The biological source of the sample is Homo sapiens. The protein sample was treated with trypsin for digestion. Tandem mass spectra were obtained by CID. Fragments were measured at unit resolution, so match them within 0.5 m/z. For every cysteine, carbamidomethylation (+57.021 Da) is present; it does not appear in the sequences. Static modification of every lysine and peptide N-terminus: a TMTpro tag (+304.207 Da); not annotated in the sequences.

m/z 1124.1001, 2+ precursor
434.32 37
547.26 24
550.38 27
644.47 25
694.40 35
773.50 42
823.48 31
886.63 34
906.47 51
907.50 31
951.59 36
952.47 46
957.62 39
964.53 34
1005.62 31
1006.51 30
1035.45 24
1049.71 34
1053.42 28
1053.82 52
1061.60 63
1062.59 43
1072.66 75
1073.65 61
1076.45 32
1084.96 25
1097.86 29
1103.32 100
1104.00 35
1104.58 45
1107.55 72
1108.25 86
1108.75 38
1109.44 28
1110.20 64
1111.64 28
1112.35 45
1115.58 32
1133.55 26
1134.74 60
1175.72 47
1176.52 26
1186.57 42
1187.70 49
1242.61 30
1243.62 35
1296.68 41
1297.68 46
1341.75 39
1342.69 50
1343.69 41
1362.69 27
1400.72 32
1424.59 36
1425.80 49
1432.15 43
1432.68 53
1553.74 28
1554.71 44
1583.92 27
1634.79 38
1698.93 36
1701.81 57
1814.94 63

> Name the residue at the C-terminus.
Arginine, R.

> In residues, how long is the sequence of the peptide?
Number of residues: 16.

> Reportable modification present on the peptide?
The answer is no.

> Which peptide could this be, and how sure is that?
1. ELFEQYGAVYEINVLR [0.99]

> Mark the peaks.
906.47 = y7, 1296.68 = y11, 1341.75 = b9, 434.32 = b1, 951.59 = b5, 1424.59 = y12, 694.40 = b3, 1076.45 = y9, 907.50 = y7 isotope, 823.48 = b4, 1005.62 = y8, 1242.61 = b8, 1553.74 = y13, 1133.55 = y10, 547.26 = b2

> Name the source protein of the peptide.
CUGBP Elav-like family member 1 (CELF1, Q92879), residues 34 to 49.

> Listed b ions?
b1, b2, b3, b4, b5, b8 and b9.

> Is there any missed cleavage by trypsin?
None present.